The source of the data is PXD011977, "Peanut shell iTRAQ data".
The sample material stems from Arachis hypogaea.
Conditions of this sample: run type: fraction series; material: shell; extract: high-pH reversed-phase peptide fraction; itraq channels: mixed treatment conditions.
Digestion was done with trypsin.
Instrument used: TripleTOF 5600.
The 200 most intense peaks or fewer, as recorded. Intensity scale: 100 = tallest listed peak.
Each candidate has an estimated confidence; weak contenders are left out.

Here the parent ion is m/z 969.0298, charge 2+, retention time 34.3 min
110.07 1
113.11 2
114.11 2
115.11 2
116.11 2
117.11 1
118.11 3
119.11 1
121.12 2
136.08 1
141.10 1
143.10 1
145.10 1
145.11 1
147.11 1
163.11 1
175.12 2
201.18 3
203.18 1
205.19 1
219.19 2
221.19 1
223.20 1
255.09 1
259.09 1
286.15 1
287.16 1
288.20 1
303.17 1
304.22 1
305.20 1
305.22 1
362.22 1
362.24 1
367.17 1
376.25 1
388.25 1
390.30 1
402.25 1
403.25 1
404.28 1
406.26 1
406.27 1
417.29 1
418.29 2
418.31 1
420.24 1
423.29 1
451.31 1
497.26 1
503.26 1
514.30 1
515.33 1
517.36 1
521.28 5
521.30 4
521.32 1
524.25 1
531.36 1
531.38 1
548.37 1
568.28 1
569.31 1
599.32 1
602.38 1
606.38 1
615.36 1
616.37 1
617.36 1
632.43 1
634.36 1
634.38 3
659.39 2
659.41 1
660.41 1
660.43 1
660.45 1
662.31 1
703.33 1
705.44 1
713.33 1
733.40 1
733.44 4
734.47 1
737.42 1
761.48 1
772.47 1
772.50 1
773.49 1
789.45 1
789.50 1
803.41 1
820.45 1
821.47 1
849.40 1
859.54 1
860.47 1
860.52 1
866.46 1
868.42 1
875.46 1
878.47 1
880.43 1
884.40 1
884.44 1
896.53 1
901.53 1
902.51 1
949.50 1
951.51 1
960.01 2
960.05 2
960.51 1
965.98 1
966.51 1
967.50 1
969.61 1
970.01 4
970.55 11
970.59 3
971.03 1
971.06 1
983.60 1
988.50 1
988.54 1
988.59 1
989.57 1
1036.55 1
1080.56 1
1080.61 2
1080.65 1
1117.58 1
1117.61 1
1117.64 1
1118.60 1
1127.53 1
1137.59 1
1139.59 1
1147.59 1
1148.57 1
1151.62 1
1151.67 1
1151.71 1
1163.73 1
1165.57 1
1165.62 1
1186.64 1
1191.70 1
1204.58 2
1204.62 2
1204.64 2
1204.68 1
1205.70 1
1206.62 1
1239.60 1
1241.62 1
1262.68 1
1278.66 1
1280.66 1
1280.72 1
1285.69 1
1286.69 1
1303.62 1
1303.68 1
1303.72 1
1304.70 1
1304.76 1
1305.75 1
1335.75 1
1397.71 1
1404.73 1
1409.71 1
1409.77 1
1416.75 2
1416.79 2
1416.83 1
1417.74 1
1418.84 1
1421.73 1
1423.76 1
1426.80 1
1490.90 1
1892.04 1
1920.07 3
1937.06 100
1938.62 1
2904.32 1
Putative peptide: [iTRAQ8plex]-TDLVSESEIGSLVQR (fairly confident, 90%)
PTMs: an iTRAQ 8-plex tag on the N-terminus; Precursor mass error: +1.6 ppm; Explained intensity: 54%; Bond coverage: 13 of 14; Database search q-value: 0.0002; From protein: CobW C-terminal domain-containing protein (Ahy_A09g041804, A0A445BDU1); Organism: Arachis hypogaea; Observed mass: 1936.045 Da; Order not shown by the fragments: G10-S11
Fragment assignments: 1937.06 prec, 521.30 b2, 733.44 b4, 118.11 reporter, 1416.79 y13, 1204.62 y11, 175.12 y1, 113.11 reporter, 121.12 reporter, 116.11 reporter, 115.11 reporter, 114.11 reporter, 960.01 prec-H2O^2, 659.39 y6, 406.26 b1, 117.11 reporter, 1303.68 y12, 988.54 y9, 772.47 y7, 1117.58 y10, 119.11 reporter, 960.51 prec-H2O^2+i, 949.50 b6, 515.33 y4, 1165.57 b8, 1278.66 b9, 286.15 y2-NH3, 1285.69 y12-H2O, 1147.59 b8-H2O, 1404.73 b11-H2O, 606.38 a3, 303.17 y2, 402.25 y3, 1036.55 b7, 1137.59 a8, 1286.69 y12-H2O+i